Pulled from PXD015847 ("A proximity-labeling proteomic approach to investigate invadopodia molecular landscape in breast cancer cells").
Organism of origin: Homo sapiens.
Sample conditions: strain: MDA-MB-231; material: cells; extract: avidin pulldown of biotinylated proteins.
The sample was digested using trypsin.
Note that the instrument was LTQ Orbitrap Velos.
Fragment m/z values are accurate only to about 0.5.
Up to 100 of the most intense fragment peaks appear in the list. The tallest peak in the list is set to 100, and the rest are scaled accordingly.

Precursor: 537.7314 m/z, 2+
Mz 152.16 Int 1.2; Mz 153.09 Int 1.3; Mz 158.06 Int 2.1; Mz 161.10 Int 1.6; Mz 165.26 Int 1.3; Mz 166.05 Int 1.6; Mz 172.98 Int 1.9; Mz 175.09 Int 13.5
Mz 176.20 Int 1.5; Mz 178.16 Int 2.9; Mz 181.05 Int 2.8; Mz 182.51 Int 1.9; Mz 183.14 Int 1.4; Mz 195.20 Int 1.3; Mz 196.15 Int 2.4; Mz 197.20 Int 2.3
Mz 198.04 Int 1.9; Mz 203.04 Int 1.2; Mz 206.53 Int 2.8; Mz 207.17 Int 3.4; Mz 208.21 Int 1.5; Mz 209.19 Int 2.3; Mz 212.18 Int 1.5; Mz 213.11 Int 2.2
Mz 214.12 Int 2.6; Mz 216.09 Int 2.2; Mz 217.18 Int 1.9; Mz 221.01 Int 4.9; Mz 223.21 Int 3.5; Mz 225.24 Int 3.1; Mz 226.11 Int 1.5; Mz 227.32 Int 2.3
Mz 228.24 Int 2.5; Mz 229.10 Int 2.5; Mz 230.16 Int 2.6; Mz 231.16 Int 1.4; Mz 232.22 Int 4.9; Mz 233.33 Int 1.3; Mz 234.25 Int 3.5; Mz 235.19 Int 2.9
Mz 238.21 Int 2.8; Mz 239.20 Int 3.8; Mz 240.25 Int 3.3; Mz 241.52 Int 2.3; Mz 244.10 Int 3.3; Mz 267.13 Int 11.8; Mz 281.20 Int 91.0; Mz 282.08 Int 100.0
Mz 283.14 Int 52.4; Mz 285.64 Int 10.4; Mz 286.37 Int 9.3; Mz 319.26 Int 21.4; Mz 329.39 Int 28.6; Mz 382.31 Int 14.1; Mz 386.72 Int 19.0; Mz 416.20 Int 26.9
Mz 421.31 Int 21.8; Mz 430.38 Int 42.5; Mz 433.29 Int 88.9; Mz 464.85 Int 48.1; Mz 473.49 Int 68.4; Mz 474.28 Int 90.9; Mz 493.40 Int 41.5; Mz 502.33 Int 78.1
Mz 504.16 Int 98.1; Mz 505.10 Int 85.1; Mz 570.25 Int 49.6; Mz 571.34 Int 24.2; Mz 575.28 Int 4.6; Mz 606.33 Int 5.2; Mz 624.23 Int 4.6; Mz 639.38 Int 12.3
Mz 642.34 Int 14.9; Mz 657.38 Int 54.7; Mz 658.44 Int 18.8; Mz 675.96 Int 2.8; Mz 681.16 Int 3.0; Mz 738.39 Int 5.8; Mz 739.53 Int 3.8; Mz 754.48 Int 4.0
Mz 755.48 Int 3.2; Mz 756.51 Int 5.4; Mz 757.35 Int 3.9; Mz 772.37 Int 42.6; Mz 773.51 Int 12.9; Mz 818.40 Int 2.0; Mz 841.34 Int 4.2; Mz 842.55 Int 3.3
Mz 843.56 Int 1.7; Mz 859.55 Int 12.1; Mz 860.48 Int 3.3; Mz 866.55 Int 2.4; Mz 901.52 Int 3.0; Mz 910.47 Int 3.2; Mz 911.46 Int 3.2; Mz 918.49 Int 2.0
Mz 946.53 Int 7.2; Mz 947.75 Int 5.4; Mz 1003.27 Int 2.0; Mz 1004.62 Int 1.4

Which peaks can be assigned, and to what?
y1 at 175.09 | y2 at 232.22 | y3 at 319.26 | y4 at 433.29 | y5 at 570.25 | y5++ at 285.64 | y6 at 657.38 | y6++ at 329.39 | y7 at 772.37 | y7++ at 386.72 | y8 at 859.55 | y8++ at 430.38 | y9 at 946.53 | y10++ at 502.33 | b3 at 216.09 | b7 at 642.34 | y4-NH3 at 416.20 | y6-H2O at 639.38 | y8-H2O at 841.34 | y8-H2O++ at 421.31 | b7-H2O at 624.23 | b8-H2O at 738.39 | y5 13C at 571.34 | y6 13C at 658.44 | y7 13C at 773.51 | y8 13C at 860.48

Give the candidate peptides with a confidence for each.
1) AGSSDSHNSGR (confident)

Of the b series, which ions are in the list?
b3 and b7.